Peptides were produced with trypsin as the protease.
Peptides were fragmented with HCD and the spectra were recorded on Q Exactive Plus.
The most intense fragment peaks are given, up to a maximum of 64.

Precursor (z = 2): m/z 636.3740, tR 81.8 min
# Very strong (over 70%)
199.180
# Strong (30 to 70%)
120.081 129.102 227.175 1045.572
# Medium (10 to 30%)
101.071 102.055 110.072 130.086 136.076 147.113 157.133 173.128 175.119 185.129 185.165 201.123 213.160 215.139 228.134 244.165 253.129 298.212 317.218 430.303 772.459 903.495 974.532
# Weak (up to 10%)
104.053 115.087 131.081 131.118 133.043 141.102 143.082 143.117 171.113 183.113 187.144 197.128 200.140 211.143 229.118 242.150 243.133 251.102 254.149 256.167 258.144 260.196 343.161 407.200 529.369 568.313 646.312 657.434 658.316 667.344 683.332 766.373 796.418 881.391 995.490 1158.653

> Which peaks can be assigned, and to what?
101.071 (Imm-Q), 104.053 (Imm-M), 115.087 (internal-AA-CO), 129.102 (y1-H2O), 130.086 (y1-NH3), 143.082 (internal-AA), 143.117 (internal-IG-CO), 147.113 (y1), 157.133 (internal-LA-CO), 171.113 (internal-IG), 185.129 (internal-LA), 185.165 (internal-VI-CO), 199.180 (a2), 200.140 (internal-QV-CO), 213.160 (internal-VI), 227.175 (b2), 228.134 (internal-QV), 256.167 (internal-LAA), 260.196 (y2), 298.212 (b3), 317.218 (y3), 343.161 (internal-DQV), 430.303 (y4), 529.369 (y5), 657.434 (y6), 772.459 (y7), 903.495 (y8), 974.532 (y9), 1045.572 (y10), 1158.653 (y11)

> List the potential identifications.
1. ILAAMDQVIGLK	0.99

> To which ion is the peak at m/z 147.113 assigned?
The ion at m/z 147.113 is y1, corresponding to the last residue (K), charge 1+.

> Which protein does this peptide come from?
Shwachman-Bodian-Diamond protein (GL50803_0040521, A0A644EXU7, Giardia intestinalis), residues 121 to 132.

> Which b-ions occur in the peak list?
b2 and b3.

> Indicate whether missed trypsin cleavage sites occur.
The peptide contains none.